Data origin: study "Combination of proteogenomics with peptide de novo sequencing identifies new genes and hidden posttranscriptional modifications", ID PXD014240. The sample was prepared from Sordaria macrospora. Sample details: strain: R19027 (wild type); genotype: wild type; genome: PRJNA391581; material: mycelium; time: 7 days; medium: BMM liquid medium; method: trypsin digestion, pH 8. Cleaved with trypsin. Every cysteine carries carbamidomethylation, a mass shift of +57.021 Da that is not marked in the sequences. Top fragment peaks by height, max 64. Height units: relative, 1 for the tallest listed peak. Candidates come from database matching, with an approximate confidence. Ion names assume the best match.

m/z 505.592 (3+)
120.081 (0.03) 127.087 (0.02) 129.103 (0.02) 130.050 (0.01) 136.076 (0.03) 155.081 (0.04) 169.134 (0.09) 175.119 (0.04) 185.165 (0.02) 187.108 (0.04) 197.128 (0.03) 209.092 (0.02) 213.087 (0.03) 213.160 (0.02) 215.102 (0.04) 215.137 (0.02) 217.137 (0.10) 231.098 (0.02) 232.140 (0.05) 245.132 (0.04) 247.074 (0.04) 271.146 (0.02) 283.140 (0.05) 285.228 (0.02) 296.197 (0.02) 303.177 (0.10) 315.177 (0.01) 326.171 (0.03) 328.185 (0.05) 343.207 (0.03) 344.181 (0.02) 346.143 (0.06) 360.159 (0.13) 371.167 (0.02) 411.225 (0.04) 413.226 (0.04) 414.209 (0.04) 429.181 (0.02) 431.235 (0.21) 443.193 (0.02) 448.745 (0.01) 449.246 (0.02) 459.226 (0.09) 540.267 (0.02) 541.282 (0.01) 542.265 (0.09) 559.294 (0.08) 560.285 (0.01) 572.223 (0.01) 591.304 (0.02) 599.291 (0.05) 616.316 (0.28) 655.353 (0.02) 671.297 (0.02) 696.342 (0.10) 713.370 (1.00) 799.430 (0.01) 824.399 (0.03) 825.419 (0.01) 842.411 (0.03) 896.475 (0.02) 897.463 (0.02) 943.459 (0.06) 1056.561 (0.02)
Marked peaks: y1 +R (175.119); y2 +G (232.140); y3 +A (303.177); y4 +Q (431.235); y5 +Q (559.294); y6 +G (616.316); y7 +P (713.370); y8 +E (842.411); y9 +T (943.459); b2 +IM (245.132); b3 +D (360.159); b4 +V (459.226); y4-H2O (413.226); y4-NH3 (414.209); y5-NH3 (542.265); y6-NH3 (599.291); y7-NH3 (696.342); y8-H2O (824.399); b6-H2O (655.353); a2 (217.137); int. PG-CO (127.087); int. PG (155.081); int. VL-CO (185.165); int. DV-CO (187.108); int. LT-H2O (197.128); int. TE-H2O (213.087); int. VL (213.160); int. DV (215.102); int. LT (215.137); int. TE (231.098); int. MD (247.074); int. PGQ (283.140); int. LTE-H2O (326.171); int. DVL (328.185); int. LTE (344.181); int. MDV (346.143)
Top hit: IMDVLTEPGQQAGR (99%)
Modifications: none | Formula: C63H107N19O22S | Share of listed intensity explained: 83% | Bond coverage: 12 of 13 | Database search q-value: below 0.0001 | Source protein: Hypervirulence associated protein TUDOR domain-containing protein (SMACR_12085, A0A8S8ZD80) | Residues: 29-42 | Measured neutral mass: 1513.754 Da | Stretches of unproven order: I1-M2